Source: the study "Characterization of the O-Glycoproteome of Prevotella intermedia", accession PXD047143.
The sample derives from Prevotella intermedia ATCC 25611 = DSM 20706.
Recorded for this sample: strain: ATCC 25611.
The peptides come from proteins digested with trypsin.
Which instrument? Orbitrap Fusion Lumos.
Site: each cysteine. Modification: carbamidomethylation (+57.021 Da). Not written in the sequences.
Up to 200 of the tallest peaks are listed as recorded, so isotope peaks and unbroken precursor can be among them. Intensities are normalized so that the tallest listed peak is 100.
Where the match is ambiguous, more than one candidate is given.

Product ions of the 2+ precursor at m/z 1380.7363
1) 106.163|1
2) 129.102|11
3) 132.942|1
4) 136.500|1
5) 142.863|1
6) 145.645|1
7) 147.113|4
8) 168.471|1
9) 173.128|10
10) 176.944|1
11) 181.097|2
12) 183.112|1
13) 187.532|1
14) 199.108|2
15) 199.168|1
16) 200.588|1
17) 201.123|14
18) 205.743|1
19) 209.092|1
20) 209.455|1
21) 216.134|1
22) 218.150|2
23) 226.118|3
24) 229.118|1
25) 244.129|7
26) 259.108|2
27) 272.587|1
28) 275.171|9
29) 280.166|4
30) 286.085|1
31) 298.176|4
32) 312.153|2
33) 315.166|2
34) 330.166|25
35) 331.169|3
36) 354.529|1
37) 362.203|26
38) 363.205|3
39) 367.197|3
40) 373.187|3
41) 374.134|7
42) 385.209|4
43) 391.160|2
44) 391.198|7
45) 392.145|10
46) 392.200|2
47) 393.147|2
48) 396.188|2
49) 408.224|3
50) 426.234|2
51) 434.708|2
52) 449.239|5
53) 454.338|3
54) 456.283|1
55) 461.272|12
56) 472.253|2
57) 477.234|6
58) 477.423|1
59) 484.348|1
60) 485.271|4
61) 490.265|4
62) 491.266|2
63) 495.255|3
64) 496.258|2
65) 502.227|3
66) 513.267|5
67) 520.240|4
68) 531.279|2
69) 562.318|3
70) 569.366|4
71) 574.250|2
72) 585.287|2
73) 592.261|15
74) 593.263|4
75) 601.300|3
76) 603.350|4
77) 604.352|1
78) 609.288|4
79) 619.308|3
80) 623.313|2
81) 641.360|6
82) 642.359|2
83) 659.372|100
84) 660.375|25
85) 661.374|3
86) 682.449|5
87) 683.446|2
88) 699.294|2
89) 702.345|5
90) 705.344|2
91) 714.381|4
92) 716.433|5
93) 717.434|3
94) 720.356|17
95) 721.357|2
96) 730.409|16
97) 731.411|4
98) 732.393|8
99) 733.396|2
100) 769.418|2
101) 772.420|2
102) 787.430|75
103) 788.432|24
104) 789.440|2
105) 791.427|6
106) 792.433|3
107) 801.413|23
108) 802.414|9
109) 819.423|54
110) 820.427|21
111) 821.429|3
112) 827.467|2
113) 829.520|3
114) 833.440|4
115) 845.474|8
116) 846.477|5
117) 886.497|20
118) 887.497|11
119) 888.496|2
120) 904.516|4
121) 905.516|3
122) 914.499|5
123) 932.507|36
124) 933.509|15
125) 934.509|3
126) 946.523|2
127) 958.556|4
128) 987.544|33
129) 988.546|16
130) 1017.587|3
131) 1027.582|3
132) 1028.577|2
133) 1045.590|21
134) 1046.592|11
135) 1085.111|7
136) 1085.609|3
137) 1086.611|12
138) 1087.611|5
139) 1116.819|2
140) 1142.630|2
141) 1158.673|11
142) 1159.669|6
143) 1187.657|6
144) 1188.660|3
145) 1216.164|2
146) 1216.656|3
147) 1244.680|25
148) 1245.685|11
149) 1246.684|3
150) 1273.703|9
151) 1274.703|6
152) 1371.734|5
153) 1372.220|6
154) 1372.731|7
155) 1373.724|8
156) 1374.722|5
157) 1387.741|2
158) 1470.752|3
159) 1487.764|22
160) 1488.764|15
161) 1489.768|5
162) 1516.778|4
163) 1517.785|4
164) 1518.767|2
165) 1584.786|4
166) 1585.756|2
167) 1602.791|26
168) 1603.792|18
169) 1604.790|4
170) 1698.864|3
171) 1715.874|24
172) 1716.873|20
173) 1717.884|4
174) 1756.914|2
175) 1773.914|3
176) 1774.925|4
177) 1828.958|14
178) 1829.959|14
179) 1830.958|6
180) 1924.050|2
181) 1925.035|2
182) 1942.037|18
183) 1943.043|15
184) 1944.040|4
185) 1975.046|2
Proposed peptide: TVEFDKVLLLDNEGTVTVGAPTVSGAK 99%
Modifications: none; Chemical formula: C122H202N30O42; Precursor error: -0.5 ppm; Share of listed intensity explained: 88%; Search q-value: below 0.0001; Protein match: Large ribosomal subunit protein bL21 (rplU, A0A0T7ANU1); Protein's organism: Prevotella intermedia
Fragment matches: y1-H2O = 129.102 | y1 = 147.113 | a2 = 173.128 | internal-PT-H2O = 181.097 | b2-H2O = 183.112 | internal-PT = 199.108 | b2 = 201.123 | internal-DK-CO = 216.134 | y2 = 218.150 | internal-GAP = 226.118 | internal-VE = 229.118 | internal-DK = 244.129 | y3 = 275.171 | internal-PTV-H2O = 280.166 | internal-PTV = 298.176 | b3-H2O = 312.153 | internal-VSGA = 315.166 | b3 = 330.166 | b3 M+1 = 331.169 | y4 = 362.203 | y4 M+1 = 363.205 | internal-EFD-H2O = 374.134 | internal-PTVS = 385.209 | internal-FDK = 391.198 | internal-EFD = 392.145 | internal-FDK M+1 = 392.200 | internal-EFD M+1 = 393.147 | a4 = 449.239 | internal-KVLL = 454.338 | internal-DKVL = 456.283 | y5 = 461.272 | b4 = 477.234 | internal-FDKV = 490.265 | internal-FDKV M+1 = 491.266 | internal-PTVSGA = 513.267 | internal-EFDK = 520.240 | y6 = 562.318 | b5-H2O = 574.250 | b5 = 592.261 | b5 M+1 = 593.263 | y7-H2O = 641.360 | y7-H2O M+1 = 642.359 | y7 = 659.372 | y7 M+1 = 660.375 | y7 M+2 = 661.374 | b6-H2O = 702.345 | b6 = 720.356 | b6 M+1 = 721.357 | y8 = 730.409 | y8 M+1 = 731.411 | y9-H2O = 769.418 | y9 = 787.430 | y9 M+1 = 788.432 | y9 M+2 = 789.440 | a7 = 791.427 | a7 M+1 = 792.433 | b7-H2O = 801.413 | b7-H2O M+1 = 802.414 | b7 = 819.423 | b7 M+1 = 820.427 | b7 M+2 = 821.429 | y10 = 886.497 | y10 M+1 = 887.497 | y10 M+2 = 888.496 | a8 = 904.516 | a8 M+1 = 905.516 | b8-H2O = 914.499 | b8 = 932.507 | b8 M+1 = 933.509 | b8 M+2 = 934.509 | y11 = 987.544 | y11 M+1 = 988.546 | b9-H2O = 1027.582 | b9-H2O M+1 = 1028.577 | b9 = 1045.590 | b9 M+1 = 1046.592 | y22++ = 1085.111 | y22++ M+1 = 1085.609 | y12 = 1086.611 | y12 M+1 = 1087.611 | y23++ = 1142.630 | b10 = 1158.673 | b10 M+1 = 1159.669 | y13 = 1187.657 | y13 M+1 = 1188.660 | y24++ = 1216.164 | y24++ M+1 = 1216.656 | y14 = 1244.680 | y14 M+1 = 1245.685 | y14 M+2 = 1246.684 | b11 = 1273.703 | b11 M+1 = 1274.703 | parent-H2O++ = 1371.734 | y15 = 1373.724 | y15 M+1 = 1374.722 | b12 = 1387.741 | y16-NH3 = 1470.752 | y16 = 1487.764 | y16 M+1 = 1488.764 | y16 M+2 = 1489.768 | b13 = 1516.778 | b13 M+1 = 1517.785 | y17-H2O = 1584.786 | y17-NH3 = 1585.756 | y17 = 1602.791 | y17 M+1 = 1603.792 | y17 M+2 = 1604.790 | y18-NH3 = 1698.864 | y18 = 1715.874 | y18 M+1 = 1716.873 | y18 M+2 = 1717.884 | b16-NH3 = 1756.914 | b16 = 1773.914 | b16 M+1 = 1774.925 | y19 = 1828.958 | y19 M+1 = 1829.959 | y19 M+2 = 1830.958 | y20-H2O = 1924.050 | y20 = 1942.037 | y20 M+1 = 1943.043 | y20 M+2 = 1944.040